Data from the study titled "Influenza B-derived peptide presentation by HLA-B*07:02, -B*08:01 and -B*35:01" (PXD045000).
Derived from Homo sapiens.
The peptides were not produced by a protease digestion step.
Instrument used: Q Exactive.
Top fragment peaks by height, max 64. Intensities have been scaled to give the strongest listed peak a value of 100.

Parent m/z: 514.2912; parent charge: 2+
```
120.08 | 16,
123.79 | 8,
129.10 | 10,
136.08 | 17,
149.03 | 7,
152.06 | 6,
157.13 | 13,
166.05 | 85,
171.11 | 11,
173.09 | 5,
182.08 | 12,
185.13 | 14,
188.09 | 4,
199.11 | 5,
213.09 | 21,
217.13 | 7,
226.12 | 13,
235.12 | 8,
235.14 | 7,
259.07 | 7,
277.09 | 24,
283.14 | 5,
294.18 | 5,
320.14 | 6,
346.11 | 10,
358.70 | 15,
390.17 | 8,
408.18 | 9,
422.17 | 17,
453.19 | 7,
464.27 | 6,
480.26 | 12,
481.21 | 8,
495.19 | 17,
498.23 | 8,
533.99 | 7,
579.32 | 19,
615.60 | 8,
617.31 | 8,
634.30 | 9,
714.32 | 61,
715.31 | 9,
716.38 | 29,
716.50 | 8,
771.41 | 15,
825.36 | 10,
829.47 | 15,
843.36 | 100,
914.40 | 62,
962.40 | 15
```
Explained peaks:
m/z 182.08: y1
m/z 480.26: y4
m/z 579.32: y5
m/z 716.38: y6
m/z 358.70: y6++
m/z 829.47: y7
m/z 199.11: b2
m/z 294.18: b3-H2O
m/z 171.11: a2
m/z 136.08: Imm-Y
Putative peptide: TPLHVAARY (99%)
PTMs: none; Chemical formula: C47H74N14O12; Calculated mass: 1026.5611 Da; Mass error: +6.6 ppm; Intensity explained: 17%; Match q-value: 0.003; Neutral mass: 1026.568 Da; Order taken from the database: T1-P2, A6-R8